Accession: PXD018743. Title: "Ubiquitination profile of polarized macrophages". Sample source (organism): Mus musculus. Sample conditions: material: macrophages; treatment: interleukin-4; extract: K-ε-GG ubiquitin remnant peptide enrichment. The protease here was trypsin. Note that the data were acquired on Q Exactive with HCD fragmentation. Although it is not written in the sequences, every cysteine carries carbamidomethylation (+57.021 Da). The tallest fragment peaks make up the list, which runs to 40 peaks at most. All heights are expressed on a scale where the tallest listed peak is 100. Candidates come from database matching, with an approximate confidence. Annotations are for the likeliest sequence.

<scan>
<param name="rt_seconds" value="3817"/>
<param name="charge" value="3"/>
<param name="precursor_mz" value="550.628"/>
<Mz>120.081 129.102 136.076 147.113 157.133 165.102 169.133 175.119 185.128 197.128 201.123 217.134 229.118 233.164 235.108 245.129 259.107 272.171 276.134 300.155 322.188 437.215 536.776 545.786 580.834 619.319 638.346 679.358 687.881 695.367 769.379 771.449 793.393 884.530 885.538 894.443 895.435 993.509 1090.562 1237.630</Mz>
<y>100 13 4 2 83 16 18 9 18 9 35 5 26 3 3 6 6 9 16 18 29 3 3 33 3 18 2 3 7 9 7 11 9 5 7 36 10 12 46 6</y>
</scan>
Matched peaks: 120.081 immonium F | 157.133 a2 | 1090.562 y8 | 894.443 y6 | 201.123 VT internal | 545.786 y8(2+) | 322.188 y2 | 229.118 ID internal | 185.128 b2 | 300.155 b3 | 619.319 y9(2+) | 169.133 PV-CO internal | 993.509 y7 | 197.128 PV internal | 175.119 y1 | 793.393 y5 | 769.379 PVTNK[+114.0429]D internal | 1237.630 y9 | 245.129 FP internal | 217.134 FP-CO internal | 679.358 y4 | 437.215 y3 | 536.776 y8-H2O(2+)
Matches:
  AIDIFPVTNK[+114.0429]DFR, 99%
Mods: a diglycine remnant of ubiquitin on K10
Chemical formula: C75H116N20O22
Monoisotopic mass: 1648.8573 Da
Source protein: Inactive C-alpha-formylglycine-generating enzyme 2 (Sumf2, Q8BPG6)
Location: 71-83
Protein's organism: Mus musculus